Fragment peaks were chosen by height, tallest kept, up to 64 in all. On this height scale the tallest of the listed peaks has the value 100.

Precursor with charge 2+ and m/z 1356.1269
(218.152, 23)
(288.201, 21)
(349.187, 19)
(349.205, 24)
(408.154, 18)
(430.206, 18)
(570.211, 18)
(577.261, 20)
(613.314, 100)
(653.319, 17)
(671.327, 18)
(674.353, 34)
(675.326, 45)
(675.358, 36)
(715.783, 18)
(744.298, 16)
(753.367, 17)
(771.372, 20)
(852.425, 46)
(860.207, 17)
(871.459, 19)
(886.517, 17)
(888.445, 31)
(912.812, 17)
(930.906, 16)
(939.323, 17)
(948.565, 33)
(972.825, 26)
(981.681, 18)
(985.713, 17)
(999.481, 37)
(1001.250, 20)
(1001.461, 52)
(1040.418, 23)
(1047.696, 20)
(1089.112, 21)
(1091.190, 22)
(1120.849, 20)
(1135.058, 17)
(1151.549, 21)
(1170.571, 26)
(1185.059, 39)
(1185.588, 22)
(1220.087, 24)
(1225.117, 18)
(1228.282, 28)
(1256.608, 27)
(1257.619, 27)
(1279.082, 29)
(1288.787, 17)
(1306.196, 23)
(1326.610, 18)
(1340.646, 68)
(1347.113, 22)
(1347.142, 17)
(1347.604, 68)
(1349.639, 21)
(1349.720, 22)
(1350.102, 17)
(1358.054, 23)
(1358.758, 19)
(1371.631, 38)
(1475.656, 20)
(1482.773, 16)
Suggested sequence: (cam)-VWGNVGTVEWADPIEDPDPEVMAK
Confidence: possible
Annotation: 218.152 y2, 349.187 y3, 613.314 b5, 674.353 y6, 753.367 b7-H2O, 771.372 b7, 852.425 b8-H2O, 999.481 b9, 1001.461 y9, 1185.059 y22++, 1185.588 b10, 1256.608 b11, 1257.619 b11 isotope, 1340.646 y12, 1347.142 p-H2O++, 1347.604 p-NH3++, 1371.631 b12

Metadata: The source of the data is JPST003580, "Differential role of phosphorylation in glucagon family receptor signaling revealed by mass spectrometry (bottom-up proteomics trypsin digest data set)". The sample analysed here came from Homo sapiens. Sample conditions: strain: FreeStyle 293-F; material: cells; treatment: biotinylated GCGR antagonist; dose: 1 µM; time: 10 min. Digestion was done with trypsin.